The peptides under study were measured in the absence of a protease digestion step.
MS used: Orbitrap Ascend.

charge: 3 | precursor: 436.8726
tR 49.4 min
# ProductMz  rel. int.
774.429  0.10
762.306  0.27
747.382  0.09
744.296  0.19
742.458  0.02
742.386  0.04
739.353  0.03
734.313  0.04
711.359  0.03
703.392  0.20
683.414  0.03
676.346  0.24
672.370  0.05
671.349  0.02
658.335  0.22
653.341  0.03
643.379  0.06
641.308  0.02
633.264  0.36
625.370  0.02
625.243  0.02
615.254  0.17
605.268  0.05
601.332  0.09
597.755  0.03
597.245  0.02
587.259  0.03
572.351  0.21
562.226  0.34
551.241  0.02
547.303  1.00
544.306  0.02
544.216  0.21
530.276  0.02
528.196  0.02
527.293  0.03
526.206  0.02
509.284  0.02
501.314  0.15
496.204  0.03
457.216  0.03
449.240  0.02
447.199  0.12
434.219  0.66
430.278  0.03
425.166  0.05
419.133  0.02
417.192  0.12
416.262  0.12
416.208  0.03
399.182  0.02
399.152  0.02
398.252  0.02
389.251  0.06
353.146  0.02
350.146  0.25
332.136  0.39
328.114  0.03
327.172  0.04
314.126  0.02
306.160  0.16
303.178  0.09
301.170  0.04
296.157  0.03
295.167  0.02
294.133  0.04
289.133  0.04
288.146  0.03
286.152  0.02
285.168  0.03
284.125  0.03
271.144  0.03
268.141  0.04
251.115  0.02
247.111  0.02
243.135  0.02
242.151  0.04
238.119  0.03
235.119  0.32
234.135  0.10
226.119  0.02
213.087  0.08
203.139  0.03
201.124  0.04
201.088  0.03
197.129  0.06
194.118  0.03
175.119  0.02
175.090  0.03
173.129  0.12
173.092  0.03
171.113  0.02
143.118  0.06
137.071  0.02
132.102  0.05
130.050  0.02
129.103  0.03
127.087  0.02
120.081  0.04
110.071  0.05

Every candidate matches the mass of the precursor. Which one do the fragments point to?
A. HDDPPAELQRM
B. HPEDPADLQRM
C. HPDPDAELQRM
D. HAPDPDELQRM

Candidate C.

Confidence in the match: 99%
Peaks accounted for: 110.07 -> immonium H, 173.09 -> AE-CO internal, 201.09 -> AE internal, 213.09 -> PD internal, 235.12 -> b2+, 242.15 -> LQ internal, 243.14 -> EL internal, 284.13 -> PDA internal, 285.17 -> QR internal, 289.13 -> y2-NH3+, 306.16 -> y2+, 328.11 -> DPD internal, 332.14 -> b3-H2O+, 350.15 -> b3+, 398.25 -> LQR internal, 399.15 -> DPDA internal, 416.21 -> y3-H2O+, 417.19 -> y3-NH3+, 425.17 -> PDPD internal, 434.22 -> y3+, 447.20 -> b4+, 496.20 -> PDPDA internal, 527.29 -> ELQR internal, 530.28 -> y4-NH3+, 544.22 -> b5-H2O+, 547.30 -> y4+, 562.23 -> b5+, 605.27 -> a6+, 615.25 -> b6-H2O+, 625.24 -> PDPDAE internal, 633.26 -> b6+, 658.34 -> y5-H2O+, 676.35 -> y5+, 734.31 -> a7+, 744.30 -> b7-H2O+, 747.38 -> y6+, 762.31 -> b7+